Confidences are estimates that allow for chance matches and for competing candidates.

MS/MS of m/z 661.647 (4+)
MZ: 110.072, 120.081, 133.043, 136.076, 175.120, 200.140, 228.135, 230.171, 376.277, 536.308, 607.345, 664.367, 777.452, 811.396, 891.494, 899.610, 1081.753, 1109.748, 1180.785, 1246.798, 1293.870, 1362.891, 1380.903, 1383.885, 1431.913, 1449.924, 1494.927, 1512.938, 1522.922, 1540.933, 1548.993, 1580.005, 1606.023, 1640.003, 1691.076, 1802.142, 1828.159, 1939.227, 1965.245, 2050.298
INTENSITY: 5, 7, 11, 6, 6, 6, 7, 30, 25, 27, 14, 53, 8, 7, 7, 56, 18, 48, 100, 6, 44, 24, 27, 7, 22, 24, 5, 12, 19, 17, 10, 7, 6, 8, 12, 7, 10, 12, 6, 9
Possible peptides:
  [TMT6plex]-AK[TMT6plex]LQPIALSC[Carbamidomethyl]VLNIGAC[Carbamidomethyl]K[TMT6plex] - 0.99
Modifications: a TMT 6/10/11-plex tag on the N-terminus, a TMT 6/10/11-plex tag on K2, carbamidomethylation on C10, carbamidomethylation on C17 and a TMT 6/10/11-plex tag on K18 | Formula: C109[13C]12H210N27[15N]3O30S2 | Monoisotopic mass: 2642.5584 Da | Bonds covered: 13 of 17 | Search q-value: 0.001 | From protein: Peptidyl-prolyl cis-trans isomerase D (PPID, Q08752) | Protein positions: 266-283 | Precursor neutral mass: 2642.559 Da | Residues whose order the peaks leave open: A1-Q4, P5-I6
Peaks accounted for: 376.277 y1 +K[TMT6plex] | 536.308 y2 +C[Carbamidomethyl] | 607.345 y3 +A | 664.367 y4 +G | 777.452 y5 +I | 891.494 y6 +N | 899.610 b4 | 1109.748 b6 +PI | 1180.785 b7 +A | 1293.870 b8 +L | 1380.903 b9 +S | 1540.933 b10 +C[Carbamidomethyl] | 1640.003 b11 +V | 1362.891 b9-18 | 1522.922 b10-18 | 1081.753 a6 | 1512.938 a10 | 200.140 int LN-28 | 228.135 int LN | 133.043 imm. C(cam) | 230.171 cleaved tag

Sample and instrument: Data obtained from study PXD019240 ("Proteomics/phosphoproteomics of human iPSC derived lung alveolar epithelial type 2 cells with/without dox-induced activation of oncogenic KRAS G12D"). Origin (species): Homo sapiens. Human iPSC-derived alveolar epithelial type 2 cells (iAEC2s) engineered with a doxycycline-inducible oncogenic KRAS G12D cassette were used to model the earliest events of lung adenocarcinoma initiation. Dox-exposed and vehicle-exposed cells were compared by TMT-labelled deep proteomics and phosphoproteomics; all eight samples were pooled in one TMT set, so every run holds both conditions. Sample details: strain: iPSC line with NKX2-1 GFP and SFTPC tdTomato reporters; material: iPSC-derived alveolar epithelial type 2 cells; genotype: doxycycline-inducible KRAS G12D in AAVS1; extract: whole proteome; tmt mix: doxycycline vs vehicle. The proteins underwent trypsin digestion. Instrument for these spectra: Q Exactive HF-X. Peaks come from MaxQuant's processed lists, in which most multiply charged fragments are given as 1+.